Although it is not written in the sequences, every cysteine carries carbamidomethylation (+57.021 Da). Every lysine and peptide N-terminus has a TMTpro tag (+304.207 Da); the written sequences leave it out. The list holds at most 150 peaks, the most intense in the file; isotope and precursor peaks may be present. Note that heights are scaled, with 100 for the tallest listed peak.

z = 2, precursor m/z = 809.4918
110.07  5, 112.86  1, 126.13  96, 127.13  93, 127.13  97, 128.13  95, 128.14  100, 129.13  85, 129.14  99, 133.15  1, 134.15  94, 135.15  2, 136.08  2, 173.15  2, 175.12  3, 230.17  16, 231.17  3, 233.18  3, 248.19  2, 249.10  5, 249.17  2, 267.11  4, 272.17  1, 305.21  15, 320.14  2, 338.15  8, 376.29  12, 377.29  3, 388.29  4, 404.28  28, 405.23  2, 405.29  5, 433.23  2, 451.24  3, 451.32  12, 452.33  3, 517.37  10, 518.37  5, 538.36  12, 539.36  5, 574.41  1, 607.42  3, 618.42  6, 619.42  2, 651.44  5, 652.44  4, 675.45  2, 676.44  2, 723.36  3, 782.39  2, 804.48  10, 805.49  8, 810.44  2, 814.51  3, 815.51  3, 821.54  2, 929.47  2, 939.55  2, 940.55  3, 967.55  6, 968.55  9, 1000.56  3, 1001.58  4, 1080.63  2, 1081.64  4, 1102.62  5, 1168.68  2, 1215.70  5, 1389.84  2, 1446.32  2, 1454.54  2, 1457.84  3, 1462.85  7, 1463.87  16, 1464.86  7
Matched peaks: 451.32: y1 | 538.36: y2 | 651.44: y3 | 814.51: y4 | 1000.56: y6 | 404.28: b1 | 517.37: b2 | 618.42: b3 | 675.45: b4 | 804.48: b5 | 967.55: b6 | 1080.63: b7 | 376.29: a1 | 939.55: a6 | 136.08: imm Y | 305.21: cleaved tag | 126.13: reporter | 127.13: reporter | 127.13: reporter | 128.13: reporter | 128.14: reporter | 129.13: reporter | 129.14: reporter | 133.15: reporter | 134.15: reporter | 135.15: reporter | 377.29: a1 M+1 | 405.29: b1 M+1 | 452.33: y1 M+1 | 518.37: b2 M+1 | 539.36: y2 M+1 | 619.42: b3 M+1 | 652.44: y3 M+1 | 805.49: b5 M+1
Top candidate: VLTGEYISK [secure]
Molecular formula: C62[13C]14H126N12[15N]4O21
Monoisotopic mass: 1616.9635 Da
Precursor error: +3.5 ppm
Matched intensity: 85%
Precursor neutral mass: 1616.969 Da
Stretches of unproven order: none

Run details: Taxon: Mus musculus. The sample: material: medial prefrontal cortex. The protease used was trypsin. For these measurements the instrument was Orbitrap Fusion Lumos.